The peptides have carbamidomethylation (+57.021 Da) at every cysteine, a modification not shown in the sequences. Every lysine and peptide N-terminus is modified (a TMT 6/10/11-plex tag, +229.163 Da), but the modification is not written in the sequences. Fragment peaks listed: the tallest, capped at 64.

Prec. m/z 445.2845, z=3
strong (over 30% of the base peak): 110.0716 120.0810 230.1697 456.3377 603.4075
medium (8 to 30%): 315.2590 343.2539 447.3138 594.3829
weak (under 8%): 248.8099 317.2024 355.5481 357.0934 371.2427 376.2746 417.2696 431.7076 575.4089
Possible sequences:
1) ILFHFAK | 99%
Chemical formula: C61[13C]8H106N12[15N]2O12; Explained intensity: 91%; Backbone bonds with an ion: 6 of 6; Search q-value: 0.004; From protein: ADP-ribosylation factor-binding protein GGA3 (GGA3, Q9NZ52); Position in protein: 609-615; Observed mass: 1332.832 Da; Residues the ladder does not order: none
Assignments: 110.0716 is imm H, 120.0810 is imm F, 230.1697 is intact tag, 315.2590 is a1, 343.2539 is b1, 376.2746 is y1, 447.3138 is y2, 456.3377 is b2, 575.4089 is a3, 594.3829 is y3, 603.4075 is b3

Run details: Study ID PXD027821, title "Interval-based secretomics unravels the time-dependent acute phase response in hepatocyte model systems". The biological material was derived from Homo sapiens. Sample details: material: secretome (cell culture supernatant). Digestion of the proteins employed trypsin. The mass spectrometer used for acquisition was Q Exactive.